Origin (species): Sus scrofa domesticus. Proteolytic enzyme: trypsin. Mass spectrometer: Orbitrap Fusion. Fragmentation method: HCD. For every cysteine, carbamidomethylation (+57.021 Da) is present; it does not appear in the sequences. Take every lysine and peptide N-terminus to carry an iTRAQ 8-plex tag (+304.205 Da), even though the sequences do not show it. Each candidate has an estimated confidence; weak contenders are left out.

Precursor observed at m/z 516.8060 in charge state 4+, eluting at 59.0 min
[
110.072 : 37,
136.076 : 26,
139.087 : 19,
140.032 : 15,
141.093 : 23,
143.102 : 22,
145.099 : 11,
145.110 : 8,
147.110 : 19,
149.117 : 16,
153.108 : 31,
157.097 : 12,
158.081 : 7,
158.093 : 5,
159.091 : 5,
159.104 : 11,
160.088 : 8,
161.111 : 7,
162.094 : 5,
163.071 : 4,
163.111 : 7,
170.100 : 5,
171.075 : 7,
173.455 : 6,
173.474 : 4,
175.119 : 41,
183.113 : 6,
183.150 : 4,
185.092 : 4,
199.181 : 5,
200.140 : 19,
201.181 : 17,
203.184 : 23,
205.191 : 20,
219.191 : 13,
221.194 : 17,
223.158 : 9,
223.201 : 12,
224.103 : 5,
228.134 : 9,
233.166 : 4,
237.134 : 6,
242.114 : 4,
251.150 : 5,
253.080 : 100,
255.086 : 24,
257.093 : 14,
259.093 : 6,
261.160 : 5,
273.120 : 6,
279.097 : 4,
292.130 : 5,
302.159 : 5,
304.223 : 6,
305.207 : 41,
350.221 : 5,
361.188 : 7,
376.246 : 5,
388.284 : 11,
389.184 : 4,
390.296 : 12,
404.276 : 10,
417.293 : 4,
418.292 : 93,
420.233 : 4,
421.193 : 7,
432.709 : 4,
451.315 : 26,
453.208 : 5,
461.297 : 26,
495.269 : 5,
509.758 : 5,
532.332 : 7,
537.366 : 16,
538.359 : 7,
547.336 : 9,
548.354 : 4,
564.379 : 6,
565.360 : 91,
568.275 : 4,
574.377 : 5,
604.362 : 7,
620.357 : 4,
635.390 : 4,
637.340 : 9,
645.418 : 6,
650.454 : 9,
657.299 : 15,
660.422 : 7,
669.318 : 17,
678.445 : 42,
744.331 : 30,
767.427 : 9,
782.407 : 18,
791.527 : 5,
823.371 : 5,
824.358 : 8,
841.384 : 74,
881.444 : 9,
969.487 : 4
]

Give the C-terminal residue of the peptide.
R (arginine).

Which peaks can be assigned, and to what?
175.12: y1, 453.21: y3, 657.30: y5, 744.33: y6, 841.38: y7, 421.19: y7^2, 637.34: y8^2, 418.29: b1, 565.36: b2, 678.45: b3, 791.53: b4, 158.09: y1-NH3, 273.12: y2-NH3, 292.13: y4-NH3^2, 823.37: y7-H2O, 824.36: y7-NH3, 660.42: b3-H2O, 390.30: a1, 537.37: a2, 650.45: a3, 224.10: internal PSG-H2O, 242.11: internal PSG, 136.08: immonium Y

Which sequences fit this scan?
LFIIKPSGFYDR 0.99